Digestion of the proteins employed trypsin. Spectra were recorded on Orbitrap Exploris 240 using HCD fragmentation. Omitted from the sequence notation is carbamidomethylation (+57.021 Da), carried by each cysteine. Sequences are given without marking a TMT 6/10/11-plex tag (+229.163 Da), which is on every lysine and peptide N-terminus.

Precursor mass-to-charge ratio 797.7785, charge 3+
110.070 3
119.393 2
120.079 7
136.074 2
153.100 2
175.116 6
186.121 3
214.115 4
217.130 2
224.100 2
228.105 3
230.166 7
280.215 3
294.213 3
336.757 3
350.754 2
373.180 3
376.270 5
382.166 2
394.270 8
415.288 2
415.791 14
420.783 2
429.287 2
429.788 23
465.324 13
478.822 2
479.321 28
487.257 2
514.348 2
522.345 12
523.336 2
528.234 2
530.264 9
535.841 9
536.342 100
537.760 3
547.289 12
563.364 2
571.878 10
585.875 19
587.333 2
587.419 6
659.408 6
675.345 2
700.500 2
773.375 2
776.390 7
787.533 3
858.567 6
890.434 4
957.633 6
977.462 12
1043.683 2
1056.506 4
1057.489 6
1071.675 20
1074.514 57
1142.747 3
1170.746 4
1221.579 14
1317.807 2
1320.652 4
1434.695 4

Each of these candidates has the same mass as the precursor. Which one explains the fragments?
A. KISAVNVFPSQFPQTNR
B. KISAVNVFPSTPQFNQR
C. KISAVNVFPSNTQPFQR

C, peptide KISAVNVFPSNTQPFQR. Matched b and y ion counts: 24 for A, 24 for B and 27 for C.

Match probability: 99%
Explained peaks: 120.079: F immonium, 175.116: y1, 186.121: internal-VN-28, 214.115: internal-VN, 230.166: intact tag, 294.213: b1^2, 350.754: b2^2, 373.180: internal-QPF, 394.270: b3^2, 420.783: b4-18^2, 429.788: b4^2, 479.321: b5^2, 528.234: internal-PSNTQ, 530.264: y4-17, 536.342: b6^2, 537.760: y9^2, 547.289: y4, 585.875: b7^2, 587.419: b1, 659.408: b8^2, 675.345: y5, 700.500: b2, 776.390: y6, 787.533: b3, 858.567: b4, 890.434: y7, 957.633: b5, 977.462: y8, 1043.683: a6, 1056.506: y9-18, 1057.489: y9-17, 1071.675: b6, 1074.514: y9, 1142.747: a7, 1170.746: b7, 1221.579: y10, 1317.807: b8, 1320.652: y11, 1434.695: y12